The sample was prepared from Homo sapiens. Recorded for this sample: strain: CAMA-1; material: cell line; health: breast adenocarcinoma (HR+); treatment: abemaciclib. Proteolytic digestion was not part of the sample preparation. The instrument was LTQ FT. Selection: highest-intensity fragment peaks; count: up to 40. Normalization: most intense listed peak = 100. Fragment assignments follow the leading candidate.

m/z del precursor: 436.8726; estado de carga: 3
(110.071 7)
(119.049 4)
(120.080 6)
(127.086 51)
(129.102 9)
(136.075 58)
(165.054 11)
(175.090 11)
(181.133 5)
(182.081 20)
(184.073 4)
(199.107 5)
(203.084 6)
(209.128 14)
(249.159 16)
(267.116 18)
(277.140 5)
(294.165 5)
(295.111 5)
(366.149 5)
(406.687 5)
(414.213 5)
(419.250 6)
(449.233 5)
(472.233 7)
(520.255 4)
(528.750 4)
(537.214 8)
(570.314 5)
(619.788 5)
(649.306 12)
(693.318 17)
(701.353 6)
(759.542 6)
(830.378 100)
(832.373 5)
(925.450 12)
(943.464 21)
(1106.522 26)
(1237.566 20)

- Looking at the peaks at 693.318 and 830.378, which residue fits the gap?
  The two peaks differ by 137.060; this matches histidine (H), residue mass 137.059.

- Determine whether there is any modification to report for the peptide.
  None to report.

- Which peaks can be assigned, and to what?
  182.081 (y1+ +Y); 537.214 (y4+ +PEE); 693.318 (y5+ +R); 830.378 (y6+ +H); 943.464 (y7+ +L); 472.233 (y7++); 1106.522 (y8+ +Y); 1237.566 (y9+ +M); 203.084 (b2+ +AM); 366.149 (b3+ +Y); 406.687 (y6-H2O++); 925.450 (y7-H2O+); 175.090 (a2+); 267.116 (int MY-CO); 294.165 (int HR); 295.111 (int MY); 414.213 (int YLH); 570.314 (int YLHR); 110.071 (immonium H); 136.075 (immonium Y)

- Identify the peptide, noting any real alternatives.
  AMYLHRPEEY, 99%

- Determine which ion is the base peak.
  You are looking at y6+ at m/z 830.378, which corresponds to the last 6 residues (HRPEEY), charge 1+.

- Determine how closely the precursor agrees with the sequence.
  Against the calculated m/z of 436.8729, the error is -0.7 ppm.

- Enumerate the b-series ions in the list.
  b2 and b3.